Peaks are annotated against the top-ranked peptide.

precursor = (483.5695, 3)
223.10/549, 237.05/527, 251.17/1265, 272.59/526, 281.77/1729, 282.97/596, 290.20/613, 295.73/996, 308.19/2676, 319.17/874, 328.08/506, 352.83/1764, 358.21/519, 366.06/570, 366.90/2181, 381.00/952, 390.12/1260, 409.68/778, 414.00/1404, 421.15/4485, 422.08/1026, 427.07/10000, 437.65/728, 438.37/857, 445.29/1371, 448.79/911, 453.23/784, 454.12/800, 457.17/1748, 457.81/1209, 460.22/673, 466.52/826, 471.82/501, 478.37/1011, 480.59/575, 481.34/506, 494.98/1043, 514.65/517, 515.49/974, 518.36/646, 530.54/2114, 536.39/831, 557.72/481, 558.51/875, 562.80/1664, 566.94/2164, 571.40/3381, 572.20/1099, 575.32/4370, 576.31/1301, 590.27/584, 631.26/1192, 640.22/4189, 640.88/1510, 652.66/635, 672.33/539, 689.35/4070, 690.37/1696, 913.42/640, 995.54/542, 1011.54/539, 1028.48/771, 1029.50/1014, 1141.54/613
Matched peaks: 319.17: y3 +GDK, 390.12: y4 +A, 575.32: y7 +GGA, 414.00: y9²⁺ +HN, 1028.48: y11 +DS, 514.65: y11²⁺, 1141.54: y12 +L, 571.40: y12²⁺, 640.22: y13²⁺ +H, 427.07: y13³⁺, 308.19: b3 +AVH, 536.39: b5 +LD, 381.00: b7²⁺ +SH, 437.65: b8²⁺ +N, 466.52: b9²⁺ +G, 494.98: b10²⁺ +G, 530.54: b11²⁺ +A, 672.33: y8-NH3, 290.20: b3-H2O, 421.15: b4 or y13-H2O³⁺, 457.17: y10²⁺ or b9-H2O²⁺, 689.35: y8 or y14²⁺, 576.31: y7 iso1
Peptide call: AVHLDSHNGGAAGDK
Confidence: 99%
Other candidates: none
Mods: none | Formula: C59H93N21O22 | Explained intensity: 56% | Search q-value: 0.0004 | Order taken from the database: A1-V2, G13-K15

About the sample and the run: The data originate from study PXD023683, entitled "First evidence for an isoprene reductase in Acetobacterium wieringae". Sample details: organism: enrichment culture (Acetobacterium wieringae and Comamonas sp.); material: cells; medium: H2/bicarbonate minimal medium; treatment: no isoprene; time: 10 days. Digest: trypsin. Mass spectrometer: Orbitrap Fusion Lumos. Fragmentation method: HCD. Fragment m/z values are accurate only to about 0.5.